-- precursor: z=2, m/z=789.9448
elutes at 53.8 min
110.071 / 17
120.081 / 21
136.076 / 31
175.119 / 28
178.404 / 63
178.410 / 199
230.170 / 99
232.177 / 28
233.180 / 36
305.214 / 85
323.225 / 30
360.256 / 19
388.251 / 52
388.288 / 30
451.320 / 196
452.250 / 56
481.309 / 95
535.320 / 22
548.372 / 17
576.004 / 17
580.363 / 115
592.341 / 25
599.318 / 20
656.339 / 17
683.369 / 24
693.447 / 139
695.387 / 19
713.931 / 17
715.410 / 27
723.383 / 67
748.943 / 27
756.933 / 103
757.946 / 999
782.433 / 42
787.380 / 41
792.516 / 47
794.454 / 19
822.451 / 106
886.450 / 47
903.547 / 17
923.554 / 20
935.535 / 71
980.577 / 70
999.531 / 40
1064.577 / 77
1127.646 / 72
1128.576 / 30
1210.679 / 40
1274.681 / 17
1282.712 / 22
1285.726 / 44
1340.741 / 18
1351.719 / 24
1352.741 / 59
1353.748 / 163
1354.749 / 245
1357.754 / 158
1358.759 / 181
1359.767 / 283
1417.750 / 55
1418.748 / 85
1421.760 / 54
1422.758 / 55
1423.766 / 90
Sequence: (+304.21)-M(+15.99)FGMVLEK(+304.21)
Match probability: 99%
Also possible: none found
Chemical formula: C59[13C]14H121N11[15N]4O18S2
Backbone bonds with an ion: 7 of 7
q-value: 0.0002
Taxon: Homo sapiens
Residues whose order the peaks leave open: none
Annotated peaks:
110.071 / 17 [unassigned]
120.081 / 21 [F immonium]
136.076 / 31 [unassigned]
175.119 / 28 [unassigned]
178.404 / 63 [unassigned]
178.410 / 199 [unassigned]
230.170 / 99 [unassigned]
232.177 / 28 [unassigned]
233.180 / 36 [unassigned]
305.214 / 85 [cleaved tag]
323.225 / 30 [unassigned]
360.256 / 19 [unassigned]
388.251 / 52 [y4-17(2+)]
388.288 / 30 [unassigned]
451.320 / 196 [y1]
452.250 / 56 [b1]
481.309 / 95 [unassigned]
535.320 / 22 [b2-64]
548.372 / 17 [unassigned]
576.004 / 17 [unassigned]
580.363 / 115 [y2]
592.341 / 25 [b3-64]
599.318 / 20 [b2]
656.339 / 17 [b3]
683.369 / 24 [unassigned]
693.447 / 139 [y3]
695.387 / 19 [unassigned]
713.931 / 17 [unassigned]
715.410 / 27 [unassigned]
723.383 / 67 [b4-64]
748.943 / 27 [unassigned]
756.933 / 103 [unassigned]
757.946 / 999 [precursor-64(2+)]
782.433 / 42 [unassigned]
787.380 / 41 [b4]
792.516 / 47 [y4]
794.454 / 19 [unassigned]
822.451 / 106 [b5-64]
886.450 / 47 [b5]
903.547 / 17 [unassigned]
923.554 / 20 [y5]
935.535 / 71 [b6-64]
980.577 / 70 [y6]
999.531 / 40 [b6]
1064.577 / 77 [b7-64]
1127.646 / 72 [y7]
1128.576 / 30 [b7]
1210.679 / 40 [unassigned]
1274.681 / 17 [unassigned]
1282.712 / 22 [unassigned]
1285.726 / 44 [unassigned]
1340.741 / 18 [unassigned]
1351.719 / 24 [unassigned]
1352.741 / 59 [unassigned]
1353.748 / 163 [unassigned]
1354.749 / 245 [unassigned]
1357.754 / 158 [unassigned]
1358.759 / 181 [unassigned]
1359.767 / 283 [unassigned]
1417.750 / 55 [unassigned]
1418.748 / 85 [unassigned]
1421.760 / 54 [unassigned]
1422.758 / 55 [unassigned]
1423.766 / 90 [unassigned]

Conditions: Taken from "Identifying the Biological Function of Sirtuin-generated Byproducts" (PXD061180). The sample derives from Homo sapiens. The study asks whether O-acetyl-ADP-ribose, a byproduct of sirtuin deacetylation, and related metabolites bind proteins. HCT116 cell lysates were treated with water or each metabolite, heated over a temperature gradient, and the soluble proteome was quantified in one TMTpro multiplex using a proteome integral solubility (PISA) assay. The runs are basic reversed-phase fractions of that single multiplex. Recorded for this sample: strain: HCT116; material: cell lysate; extract: soluble fraction after 48-58 °C heat gradient; multiplexed treatments: water control, O-acetyl-ADP-ribose, ADP-ribose, nicotinamide, NAD, AMP (1 mM each). The enzyme used for digestion was trypsin. Acquired on Orbitrap Fusion Lumos with HCD.